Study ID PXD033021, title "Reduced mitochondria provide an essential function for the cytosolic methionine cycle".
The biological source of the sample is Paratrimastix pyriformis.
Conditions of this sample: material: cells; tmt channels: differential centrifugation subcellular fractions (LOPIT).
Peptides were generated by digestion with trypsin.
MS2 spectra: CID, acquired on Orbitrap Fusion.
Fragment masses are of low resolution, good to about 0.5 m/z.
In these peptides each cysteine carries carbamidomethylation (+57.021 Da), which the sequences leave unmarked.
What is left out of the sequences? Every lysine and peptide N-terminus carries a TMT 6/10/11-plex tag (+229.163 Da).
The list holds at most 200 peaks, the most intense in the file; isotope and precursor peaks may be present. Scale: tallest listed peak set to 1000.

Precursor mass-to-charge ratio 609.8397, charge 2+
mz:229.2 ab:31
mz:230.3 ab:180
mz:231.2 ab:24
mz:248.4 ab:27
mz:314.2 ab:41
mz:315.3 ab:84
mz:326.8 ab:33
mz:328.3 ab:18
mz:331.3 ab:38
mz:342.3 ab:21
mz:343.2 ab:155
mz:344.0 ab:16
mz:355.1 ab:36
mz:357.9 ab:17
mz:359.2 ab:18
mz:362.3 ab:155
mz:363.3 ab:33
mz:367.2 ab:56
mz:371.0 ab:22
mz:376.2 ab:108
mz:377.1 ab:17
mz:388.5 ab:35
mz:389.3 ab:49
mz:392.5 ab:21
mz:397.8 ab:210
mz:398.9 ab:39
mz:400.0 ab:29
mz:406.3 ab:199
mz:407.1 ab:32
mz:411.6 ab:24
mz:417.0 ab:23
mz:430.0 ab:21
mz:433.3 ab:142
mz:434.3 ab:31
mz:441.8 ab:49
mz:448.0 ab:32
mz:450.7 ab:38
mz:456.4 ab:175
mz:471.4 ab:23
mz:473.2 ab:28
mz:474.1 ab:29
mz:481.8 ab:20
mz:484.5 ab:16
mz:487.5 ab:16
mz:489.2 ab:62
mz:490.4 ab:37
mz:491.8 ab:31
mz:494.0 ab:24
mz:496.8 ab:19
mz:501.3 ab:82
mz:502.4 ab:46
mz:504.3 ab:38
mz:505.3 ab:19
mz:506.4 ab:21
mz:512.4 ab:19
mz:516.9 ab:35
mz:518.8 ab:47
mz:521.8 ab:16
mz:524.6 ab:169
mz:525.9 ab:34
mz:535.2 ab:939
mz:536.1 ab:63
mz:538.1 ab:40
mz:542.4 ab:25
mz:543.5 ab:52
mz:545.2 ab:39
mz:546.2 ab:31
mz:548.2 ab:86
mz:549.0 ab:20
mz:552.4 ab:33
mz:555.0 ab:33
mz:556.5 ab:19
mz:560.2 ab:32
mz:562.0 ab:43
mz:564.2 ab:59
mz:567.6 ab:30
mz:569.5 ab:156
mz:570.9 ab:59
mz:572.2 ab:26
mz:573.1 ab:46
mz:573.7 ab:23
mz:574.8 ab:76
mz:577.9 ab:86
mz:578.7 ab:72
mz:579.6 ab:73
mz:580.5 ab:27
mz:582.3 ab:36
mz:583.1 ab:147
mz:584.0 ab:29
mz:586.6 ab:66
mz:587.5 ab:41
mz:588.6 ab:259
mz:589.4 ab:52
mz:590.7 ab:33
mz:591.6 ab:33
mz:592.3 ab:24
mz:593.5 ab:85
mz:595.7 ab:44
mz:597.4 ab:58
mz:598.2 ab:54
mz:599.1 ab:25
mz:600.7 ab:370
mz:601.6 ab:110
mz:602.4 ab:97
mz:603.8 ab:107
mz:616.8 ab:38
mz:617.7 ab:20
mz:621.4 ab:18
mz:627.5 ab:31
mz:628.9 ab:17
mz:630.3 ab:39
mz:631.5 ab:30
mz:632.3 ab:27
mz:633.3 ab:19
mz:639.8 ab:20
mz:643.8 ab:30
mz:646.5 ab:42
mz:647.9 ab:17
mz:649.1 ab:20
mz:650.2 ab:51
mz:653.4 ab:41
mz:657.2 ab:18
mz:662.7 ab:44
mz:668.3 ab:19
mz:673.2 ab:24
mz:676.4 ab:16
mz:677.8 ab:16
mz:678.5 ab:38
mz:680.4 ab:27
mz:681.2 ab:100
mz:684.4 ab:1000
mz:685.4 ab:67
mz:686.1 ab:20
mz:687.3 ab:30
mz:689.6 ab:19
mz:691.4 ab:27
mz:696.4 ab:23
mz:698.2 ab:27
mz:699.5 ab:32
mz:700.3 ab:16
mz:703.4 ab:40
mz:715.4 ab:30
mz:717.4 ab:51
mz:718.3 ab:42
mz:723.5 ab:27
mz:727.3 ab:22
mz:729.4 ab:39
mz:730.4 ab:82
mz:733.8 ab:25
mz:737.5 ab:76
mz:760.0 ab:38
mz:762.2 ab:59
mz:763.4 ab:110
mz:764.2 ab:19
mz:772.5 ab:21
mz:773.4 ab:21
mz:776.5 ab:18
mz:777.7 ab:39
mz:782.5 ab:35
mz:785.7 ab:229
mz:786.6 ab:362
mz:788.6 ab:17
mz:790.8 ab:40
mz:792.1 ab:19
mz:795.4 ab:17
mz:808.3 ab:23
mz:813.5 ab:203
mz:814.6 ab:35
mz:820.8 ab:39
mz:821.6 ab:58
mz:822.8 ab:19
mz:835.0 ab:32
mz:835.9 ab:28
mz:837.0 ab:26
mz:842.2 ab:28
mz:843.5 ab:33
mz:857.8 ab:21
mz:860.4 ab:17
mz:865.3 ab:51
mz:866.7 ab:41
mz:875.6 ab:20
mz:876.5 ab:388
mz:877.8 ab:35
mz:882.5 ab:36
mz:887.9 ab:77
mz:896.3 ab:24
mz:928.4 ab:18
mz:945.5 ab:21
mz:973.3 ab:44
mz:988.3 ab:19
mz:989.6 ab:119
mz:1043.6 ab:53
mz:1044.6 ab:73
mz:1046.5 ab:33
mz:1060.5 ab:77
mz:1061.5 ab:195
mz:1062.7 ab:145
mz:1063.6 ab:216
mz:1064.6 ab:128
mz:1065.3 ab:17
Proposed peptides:
1. LLLDECAR, probability 0.99
Modified residues: only the fixed ones; Mass error: +0.6 ppm; Matched intensity: 32%; Bonds covered: 6 of 7; Protein match: Long chain acyl-CoA synthetase 7 (PAPYR_3530, A0ABQ8UMS4); Position in protein: 653-660; Order not fixed by the main ion series: C6-A7
Identified fragments: a1 315.3 | b1 343.2 | y3 406.3 | y3 13C 407.1 | b2 456.4 | y4 535.2 | y4 13C 536.1 | b3 569.5 | parent-H2O(2+) 600.7 | b4 684.4 | b4 13C 685.4 | y6 763.4 | y6 13C 764.2 | b5 813.5 | b5 13C 814.6 | y7 876.5 | b7 1044.6